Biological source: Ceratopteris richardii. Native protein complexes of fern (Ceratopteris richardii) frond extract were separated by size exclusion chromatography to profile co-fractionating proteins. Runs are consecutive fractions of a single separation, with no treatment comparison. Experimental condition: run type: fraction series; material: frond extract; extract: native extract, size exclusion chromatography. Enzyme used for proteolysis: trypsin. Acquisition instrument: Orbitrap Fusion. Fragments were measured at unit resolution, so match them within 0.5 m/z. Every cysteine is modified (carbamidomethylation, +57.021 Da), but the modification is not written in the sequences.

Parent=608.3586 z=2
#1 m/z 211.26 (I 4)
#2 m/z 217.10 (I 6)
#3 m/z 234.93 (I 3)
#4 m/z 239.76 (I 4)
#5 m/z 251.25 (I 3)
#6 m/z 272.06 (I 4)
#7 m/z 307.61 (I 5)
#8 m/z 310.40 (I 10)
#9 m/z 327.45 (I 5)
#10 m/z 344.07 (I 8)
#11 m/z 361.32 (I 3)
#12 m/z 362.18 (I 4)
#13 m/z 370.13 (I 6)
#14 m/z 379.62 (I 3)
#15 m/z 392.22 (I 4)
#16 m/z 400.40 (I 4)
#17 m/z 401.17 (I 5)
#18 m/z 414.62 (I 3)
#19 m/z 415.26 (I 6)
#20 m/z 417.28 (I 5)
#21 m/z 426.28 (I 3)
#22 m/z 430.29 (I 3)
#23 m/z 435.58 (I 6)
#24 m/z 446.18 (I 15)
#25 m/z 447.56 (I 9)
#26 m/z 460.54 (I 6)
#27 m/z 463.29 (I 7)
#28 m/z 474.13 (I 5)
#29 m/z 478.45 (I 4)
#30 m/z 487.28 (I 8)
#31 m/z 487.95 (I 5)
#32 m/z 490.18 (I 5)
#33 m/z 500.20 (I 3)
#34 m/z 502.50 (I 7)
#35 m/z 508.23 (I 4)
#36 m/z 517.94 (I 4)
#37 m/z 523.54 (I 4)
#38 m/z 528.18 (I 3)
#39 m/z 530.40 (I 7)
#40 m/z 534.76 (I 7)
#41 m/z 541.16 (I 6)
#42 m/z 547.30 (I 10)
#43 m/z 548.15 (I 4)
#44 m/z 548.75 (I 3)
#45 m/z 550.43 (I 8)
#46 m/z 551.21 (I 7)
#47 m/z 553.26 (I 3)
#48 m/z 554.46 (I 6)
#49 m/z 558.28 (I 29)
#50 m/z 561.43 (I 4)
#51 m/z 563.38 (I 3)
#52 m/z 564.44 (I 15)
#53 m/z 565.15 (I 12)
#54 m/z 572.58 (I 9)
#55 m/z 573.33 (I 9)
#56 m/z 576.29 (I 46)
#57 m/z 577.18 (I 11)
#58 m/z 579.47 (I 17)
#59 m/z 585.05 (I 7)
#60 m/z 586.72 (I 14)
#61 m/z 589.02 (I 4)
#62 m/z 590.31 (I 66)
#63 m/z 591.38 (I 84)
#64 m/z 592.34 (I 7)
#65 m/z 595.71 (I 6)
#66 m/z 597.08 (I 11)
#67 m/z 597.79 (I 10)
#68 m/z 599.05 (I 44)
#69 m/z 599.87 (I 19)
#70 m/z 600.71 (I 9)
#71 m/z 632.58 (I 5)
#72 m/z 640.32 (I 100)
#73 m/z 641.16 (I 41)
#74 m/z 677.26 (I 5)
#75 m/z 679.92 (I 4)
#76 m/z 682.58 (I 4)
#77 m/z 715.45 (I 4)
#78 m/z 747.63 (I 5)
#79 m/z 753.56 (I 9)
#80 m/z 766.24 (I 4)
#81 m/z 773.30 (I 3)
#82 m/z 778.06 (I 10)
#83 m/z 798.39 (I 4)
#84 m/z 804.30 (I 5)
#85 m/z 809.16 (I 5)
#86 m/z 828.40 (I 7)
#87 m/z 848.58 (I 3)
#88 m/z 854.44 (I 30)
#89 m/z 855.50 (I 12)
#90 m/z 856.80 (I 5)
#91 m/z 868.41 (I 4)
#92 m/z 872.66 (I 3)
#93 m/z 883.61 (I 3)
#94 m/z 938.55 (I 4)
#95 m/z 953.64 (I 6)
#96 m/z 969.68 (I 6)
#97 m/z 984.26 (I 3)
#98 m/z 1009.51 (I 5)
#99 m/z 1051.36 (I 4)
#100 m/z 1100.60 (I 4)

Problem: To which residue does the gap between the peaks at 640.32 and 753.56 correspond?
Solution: The gap comes to 113.24. The residue that fits is leucine or isoleucine (L/I), residue mass 113.08.

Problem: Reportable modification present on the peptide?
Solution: No, none to report.

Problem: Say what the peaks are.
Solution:
344.07 → b3-H2O
362.18 → b3
401.17 → y3
463.29 → b4
558.28 → b5-H2O
576.29 → b5
577.18 → b5 M+1
599.05 → p-H2O++
640.32 → y6
641.16 → y6 M+1
753.56 → y7
854.44 → y8
855.50 → y8 M+1
953.64 → y9

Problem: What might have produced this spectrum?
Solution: FDVTIPAALLR (99%)

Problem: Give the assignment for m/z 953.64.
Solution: mz=953.64; ion=y9; description=the last 9 residues (VTIPAALLR), charge 1+

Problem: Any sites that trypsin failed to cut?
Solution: No site was missed.

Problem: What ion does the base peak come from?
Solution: The peak at m/z 640.32 comes from y6, that is, the last 6 residues (PAALLR), charge 1+.

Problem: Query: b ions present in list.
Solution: b3, b4 and b5.